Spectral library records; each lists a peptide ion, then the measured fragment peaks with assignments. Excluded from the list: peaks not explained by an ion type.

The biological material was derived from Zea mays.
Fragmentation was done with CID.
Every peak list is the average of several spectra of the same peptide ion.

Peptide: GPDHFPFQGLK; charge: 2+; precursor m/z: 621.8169
270.103  45 b3
317.212  133 y3
379.165  198 a4
407.160  222 b4
428.246  66 y4-NH3
430.201  67 internal PFQG
445.269  91 y4
463.703  39 b8²⁺
487.259  195 y8²⁺
526.232  359 a5
536.218  53 b5-H2O
543.281  61 internal PFQGL
544.771  59 y9²⁺
554.227  601 b5
584.289  50 y10-H2O²⁺
592.334  82 y5
593.298  140 y10²⁺
612.802  166 prec-H2O²⁺
651.282  49 b6
689.387  999 y6
798.346  132 b7
836.453  644 y7
926.404  122 b8
973.510  139 y8
983.424  214 b9
1088.538  136 y9
1096.508  154 b10
Posterior probability: 0.99

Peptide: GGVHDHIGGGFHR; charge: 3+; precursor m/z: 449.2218
351.173  36 b4
378.178  54 b8-H2O²⁺
390.147  61 internal HDH
443.207  34 prec-H2O³⁺
459.237  44 y3
466.195  114 b5
498.236  56 y9²⁺
516.260  55 y4
556.253  47 y5-NH3
558.256  50 y10-NH3²⁺
566.766  125 y10²⁺
573.281  245 y5
575.259  243 a6
585.240  39 b6-H2O
603.254  384 b6
613.274  118 y6-NH3
630.300  999 y6
743.381  190 y7
880.439  98 y8
995.470  36 y9
Posterior probability: 0.99

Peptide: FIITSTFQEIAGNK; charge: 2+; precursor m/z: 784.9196
233.161  526 a2
261.155  598 b2
318.174  159 y3
374.237  361 b3
389.208  300 y4
457.271  123 b4-H2O
475.286  330 b4
502.290  202 y5
544.307  207 b5-H2O
562.317  94 b5
598.295  136 y11²⁺
631.333  363 y6
632.329  87 y6+i
645.354  192 b6-H2O
645.830  138 y12-H2O²⁺
654.834  416 y12²⁺
711.372  105 y13²⁺
759.390  501 y7
775.905  192 prec-H2O²⁺
792.420  102 b7-H2O
906.459  622 y8
1007.499  428 y9
1067.522  125 b9
1094.531  858 y10
1177.556  82 y11-H2O
1195.579  999 y11
1308.666  559 b12
Posterior probability: 0.99

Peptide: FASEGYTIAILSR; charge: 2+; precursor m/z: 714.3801
175.115  124 y1
262.148  149 y2
306.142  133 b3
375.230  245 y3
559.344  489 y5
596.317  142 y11-H2O²⁺
605.317  165 y11²⁺
672.430  359 y6
705.361  119 prec-H2O²⁺
738.292  114 b7-H2O
756.304  152 b7
773.477  999 y7
936.534  291 y8
993.555  981 y9
1122.596  305 y10
1209.635  494 y11
1210.623  251 y11+i
Posterior probability: 0.99

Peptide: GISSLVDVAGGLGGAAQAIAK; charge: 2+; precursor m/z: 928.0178
314.165  176 internal VDV
328.163  115 internal GAAQ
328.177  147 internal LVD
345.171  124 b4
385.247  91 y4-NH3
440.243  282 b5-H2O
513.294  151 y5-NH3
530.328  197 y5
539.307  95 b6-H2O
557.329  116 b6
592.330  90 y14²⁺
601.370  234 y6
641.333  386 y15-NH3²⁺
654.333  322 b7-H2O
672.341  300 b7
729.415  144 y8
743.418  205 a8
753.399  401 b8-H2O
771.415  397 b8
786.434  761 y9
842.453  366 b9
899.466  118 b10
939.485  145 y11-NH3
956.539  415 y11
957.535  439 y11+i
1013.560  999 y12
1069.568  100 b12
1084.594  729 y13
1183.666  94 y14
1298.697  267 y15
Posterior probability: 0.99